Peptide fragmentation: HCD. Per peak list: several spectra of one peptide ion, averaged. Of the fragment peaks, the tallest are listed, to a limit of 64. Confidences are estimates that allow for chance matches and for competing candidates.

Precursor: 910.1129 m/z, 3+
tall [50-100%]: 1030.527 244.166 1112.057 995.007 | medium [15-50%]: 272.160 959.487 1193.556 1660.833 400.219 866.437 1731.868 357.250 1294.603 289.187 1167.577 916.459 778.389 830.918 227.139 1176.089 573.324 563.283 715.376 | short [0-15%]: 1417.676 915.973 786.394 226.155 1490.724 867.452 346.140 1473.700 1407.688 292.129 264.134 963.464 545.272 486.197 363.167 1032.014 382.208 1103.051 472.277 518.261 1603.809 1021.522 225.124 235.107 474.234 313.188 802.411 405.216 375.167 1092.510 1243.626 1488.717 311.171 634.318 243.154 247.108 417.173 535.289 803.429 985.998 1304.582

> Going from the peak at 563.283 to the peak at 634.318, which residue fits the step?
A residue mass of 71.037, that of alanine (A), matches the observed gap of 71.035.

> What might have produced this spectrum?
SALQYAAS[+42.0106]VAGLM[+15.9949]ITTEC[+57.0215]MVTDLPK
Probability correct: 0.99

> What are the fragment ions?
244.17	y2
357.25	y3
472.28	y4
573.32	y5
803.43	y7
963.46	y8
1092.51	y9
1193.56	y10
1294.60	y11
1407.69	y12
272.16	b3
400.22	b4
563.28	b5
634.32	b6
226.16	y2-H2O
227.14	y2-NH3
1490.72	y13-CH4SO
1603.81	y14-CH4SO
1660.83	y15-CH4SO
1731.87	y16-CH4SO
382.21	b4-H2O
545.27	b5-H2O
535.29	a5
313.19	internal ALQ
363.17	internal QYA
405.22	internal LQY

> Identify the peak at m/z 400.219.
The annotation at m/z 400.219 is b4, which stands for the first 4 residues (SALQ), charge 1+.